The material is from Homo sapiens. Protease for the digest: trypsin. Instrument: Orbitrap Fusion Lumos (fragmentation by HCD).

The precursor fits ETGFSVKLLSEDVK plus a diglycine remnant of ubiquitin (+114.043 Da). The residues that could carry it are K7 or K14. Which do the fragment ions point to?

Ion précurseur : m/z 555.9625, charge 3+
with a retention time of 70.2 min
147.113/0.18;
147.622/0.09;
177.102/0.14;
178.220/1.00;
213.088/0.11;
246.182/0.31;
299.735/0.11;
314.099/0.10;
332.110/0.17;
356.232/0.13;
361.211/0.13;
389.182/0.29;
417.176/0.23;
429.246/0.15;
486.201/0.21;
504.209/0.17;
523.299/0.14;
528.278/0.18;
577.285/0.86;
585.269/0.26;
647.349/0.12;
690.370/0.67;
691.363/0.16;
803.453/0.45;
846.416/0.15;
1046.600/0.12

The fragment evidence, y5 at 577.285, y6 at 690.370 and y7 at 803.453, agrees with K7 but not with K14. The site of modification is K7; the peptide is ETGFSVK(+114.04)LLSEDVK.

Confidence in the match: 99%
Matched peaks:
147.113  y1
213.088  b2-H2O
246.182  y2
314.099  int(SED-H2O)
332.110  int(SED)
356.232  int(K(+114.04)L)
361.211  y3
417.176  b4-H2O
429.246  int(SVK(+114.04))
504.209  b5-H2O
523.299  y8 2+
577.285  y5
690.370  y6
803.453  y7